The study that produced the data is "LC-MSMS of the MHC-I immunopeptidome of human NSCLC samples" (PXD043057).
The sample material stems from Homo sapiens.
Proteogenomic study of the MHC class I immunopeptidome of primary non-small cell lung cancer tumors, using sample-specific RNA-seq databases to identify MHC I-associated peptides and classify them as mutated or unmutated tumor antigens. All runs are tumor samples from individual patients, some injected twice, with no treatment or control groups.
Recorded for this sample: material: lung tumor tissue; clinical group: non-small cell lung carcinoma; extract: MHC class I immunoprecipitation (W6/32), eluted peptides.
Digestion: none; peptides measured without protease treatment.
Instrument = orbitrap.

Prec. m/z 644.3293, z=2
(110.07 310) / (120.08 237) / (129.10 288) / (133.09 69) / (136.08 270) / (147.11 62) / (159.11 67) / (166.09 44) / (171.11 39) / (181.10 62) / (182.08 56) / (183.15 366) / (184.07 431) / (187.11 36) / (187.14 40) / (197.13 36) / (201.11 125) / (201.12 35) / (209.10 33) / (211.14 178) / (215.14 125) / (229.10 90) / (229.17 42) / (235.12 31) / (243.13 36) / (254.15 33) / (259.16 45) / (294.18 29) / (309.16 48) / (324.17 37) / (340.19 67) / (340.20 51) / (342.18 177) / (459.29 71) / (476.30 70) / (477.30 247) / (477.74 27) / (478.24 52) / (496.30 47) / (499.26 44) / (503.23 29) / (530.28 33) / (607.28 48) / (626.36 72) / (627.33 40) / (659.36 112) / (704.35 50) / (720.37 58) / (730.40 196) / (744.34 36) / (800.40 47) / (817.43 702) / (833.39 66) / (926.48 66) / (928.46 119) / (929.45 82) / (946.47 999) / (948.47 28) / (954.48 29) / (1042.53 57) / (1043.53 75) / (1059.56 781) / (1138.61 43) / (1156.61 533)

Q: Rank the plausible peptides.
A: MPLESAYRHAL
Conf.: confident, 99%

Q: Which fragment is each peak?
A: y3 = 340.20, y4 = 496.30, y5 = 659.36, y6 = 730.40, y7 = 817.43, y8 = 946.47, y9 = 1059.56, y9^2 = 530.28, y10 = 1156.61, b2 = 229.10, b3 = 342.18, b8 = 948.47, y7-NH3 = 800.40, y8-H2O = 928.46, y8-NH3 = 929.45, y9-NH3 = 1042.53, y10-H2O = 1138.61, b3-H2O = 324.17, a2 = 201.11, int. PL-CO = 183.15, int. HA = 209.10, int. PL = 211.14, int. LE-CO = 215.14, int. LE = 243.13, int. PLE = 340.19, int. SAYR = 478.24, immonium H = 110.07, immonium Y = 136.08

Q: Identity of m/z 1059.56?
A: m/z 1059.56 is assigned as y9, that is, the last 9 residues (LESAYRHAL), charge 1+.

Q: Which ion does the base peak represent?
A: The peak at m/z 946.47 is the ion y8, which here means the last 8 residues (ESAYRHAL), charge 1+.

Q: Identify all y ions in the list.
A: y3, y4, y5, y6, y7, y8, y9 and y10.

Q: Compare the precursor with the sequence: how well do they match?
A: With a calculated m/z of 644.3293, the error comes to -0.1 ppm.